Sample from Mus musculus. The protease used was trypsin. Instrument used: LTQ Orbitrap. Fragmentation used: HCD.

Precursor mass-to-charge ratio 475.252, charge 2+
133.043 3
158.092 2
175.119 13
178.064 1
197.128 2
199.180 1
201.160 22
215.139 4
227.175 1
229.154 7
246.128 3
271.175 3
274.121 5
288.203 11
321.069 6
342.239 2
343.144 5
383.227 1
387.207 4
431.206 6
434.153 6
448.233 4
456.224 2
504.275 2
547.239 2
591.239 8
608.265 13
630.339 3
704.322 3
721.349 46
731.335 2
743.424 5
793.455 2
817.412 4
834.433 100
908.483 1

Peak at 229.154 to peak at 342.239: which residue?
The residue mass of leucine or isoleucine (L/I) is 113.084, which matches the gap of 113.085.

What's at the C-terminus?
R, arginine.

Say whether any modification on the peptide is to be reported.
Yes. What should be reported: dimethylation on the N-terminus, carbamidomethylation on C4 and carbamidomethylation on C5.

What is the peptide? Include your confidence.
[Dimethyl]-SILC[Carbamidomethyl]C[Carbamidomethyl]LR
ID confidence: 0.85

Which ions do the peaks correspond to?
133.043  imm. C(cam)
158.092  y1-NH3
175.119  y1
199.180  int. IL-CO
201.160  a2
227.175  int. IL
229.154  b2
246.128  int. LC[Carbamidomethyl]-CO
271.175  y2-NH3
274.121  int. LC[Carbamidomethyl]
288.203  y2
321.069  int. C[Carbamidomethyl]C[Carbamidomethyl]
342.239  b3
387.207  int. ILC[Carbamidomethyl]
431.206  y3-NH3
434.153  int. LC[Carbamidomethyl]C[Carbamidomethyl]
448.233  y3
547.239  int. ILC[Carbamidomethyl]C[Carbamidomethyl]
591.239  y4-NH3
608.265  y4
704.322  y5-NH3
721.349  y5
817.412  y6-NH3
834.433  y6

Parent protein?
Prostaglandin E synthase 3 (Ptges3, Q9R0Q7), residues 72 to 78 (other genes whose proteins hold it: 1).

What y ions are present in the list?
y1, y2, y3, y4, y5 and y6.

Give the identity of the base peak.
The ion observed at m/z 834.433 is y6. It represents the last 6 residues (ILCCLR), charge 1+.

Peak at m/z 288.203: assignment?
mz=288.203; ion=y2; description=the last 2 residues (LR), charge 1+